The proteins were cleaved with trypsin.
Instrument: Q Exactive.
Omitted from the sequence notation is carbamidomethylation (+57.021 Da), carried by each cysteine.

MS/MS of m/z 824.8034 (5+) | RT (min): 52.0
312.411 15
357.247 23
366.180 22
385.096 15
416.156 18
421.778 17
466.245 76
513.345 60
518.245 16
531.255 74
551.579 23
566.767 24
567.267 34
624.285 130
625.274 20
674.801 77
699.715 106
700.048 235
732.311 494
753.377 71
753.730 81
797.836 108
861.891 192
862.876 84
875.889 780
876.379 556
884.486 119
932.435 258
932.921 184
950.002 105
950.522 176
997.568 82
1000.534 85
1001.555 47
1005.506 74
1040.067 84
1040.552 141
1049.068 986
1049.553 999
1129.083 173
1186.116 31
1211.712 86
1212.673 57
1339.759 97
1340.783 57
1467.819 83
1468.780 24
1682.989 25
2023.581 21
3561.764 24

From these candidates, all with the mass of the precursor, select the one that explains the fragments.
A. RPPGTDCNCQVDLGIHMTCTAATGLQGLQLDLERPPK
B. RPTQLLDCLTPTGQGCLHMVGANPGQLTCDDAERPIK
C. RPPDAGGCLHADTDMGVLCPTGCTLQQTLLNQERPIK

Select C (RPPDAGGCLHADTDMGVLCPTGCTLQQTLLNQERPIK).

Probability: 99%
Fragment matches: 357.247 y3, 513.345 y4, 884.486 y7, 997.568 y8, 1211.712 y10, 1339.759 y11, 1467.819 y12, 950.002 y16++, 1000.534 y17++, 1049.068 y18++, 699.715 y18+++, 1129.083 y19++, 466.245 b4, 531.255 b10++, 566.767 b11++, 624.285 b12++, 674.801 b13++, 732.311 b14++, 797.836 b15++, 875.889 b17++, 932.435 b18++, 1040.067 y18-H2O++, 1040.552 y18-NH3++, 416.156 int(CPTG), 567.267 b11++ isotope, 700.048 y18+++ isotope